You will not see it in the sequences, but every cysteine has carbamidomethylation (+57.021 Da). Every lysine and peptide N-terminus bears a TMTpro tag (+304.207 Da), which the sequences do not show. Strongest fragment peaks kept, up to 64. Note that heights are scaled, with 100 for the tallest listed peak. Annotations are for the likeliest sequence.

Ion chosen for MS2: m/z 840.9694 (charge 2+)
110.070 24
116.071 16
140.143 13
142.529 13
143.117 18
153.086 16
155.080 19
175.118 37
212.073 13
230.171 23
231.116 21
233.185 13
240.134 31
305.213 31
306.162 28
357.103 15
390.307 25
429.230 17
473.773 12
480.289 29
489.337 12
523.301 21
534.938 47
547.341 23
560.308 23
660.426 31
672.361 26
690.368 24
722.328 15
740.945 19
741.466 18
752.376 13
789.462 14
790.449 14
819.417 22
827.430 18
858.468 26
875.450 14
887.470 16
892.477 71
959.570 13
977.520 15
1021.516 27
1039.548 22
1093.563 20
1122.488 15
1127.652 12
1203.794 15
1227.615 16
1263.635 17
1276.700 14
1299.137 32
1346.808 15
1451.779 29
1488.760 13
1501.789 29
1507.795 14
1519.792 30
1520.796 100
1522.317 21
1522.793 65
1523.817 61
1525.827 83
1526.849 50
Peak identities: 175.118 = y1; 306.162 = y2; 892.477 = y8; 1021.516 = y9; 1263.635 = y11; 547.341 = b2; 660.426 = b3; 789.462 = b4; 959.570 = b6; 1276.700 = b9; 875.450 = y8-NH3; 1127.652 = b8-H2O; 390.307 = a1; 305.213 = cleaved tag
Peptide candidates:
#1 IELEGISVMVMR (prob. 99%)
Mods: only the fixed ones | Calculated mass: 1679.9275 Da | Error: -1.9 ppm | Intensity explained: 22% | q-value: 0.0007 | From protein: Gigaxonin (GAN, Q9H2C0) | Residues: 73-84 | Species: Homo sapiens

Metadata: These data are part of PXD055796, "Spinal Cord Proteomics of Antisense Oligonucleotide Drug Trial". Organism of origin: Homo sapiens. Experimental condition: run type: fraction series; material: spinal cord tissue; extract: high-pH reversed-phase peptide fraction; fraction: 06. Protease: trypsin. How were the spectra acquired? On Orbitrap Astral, using HCD.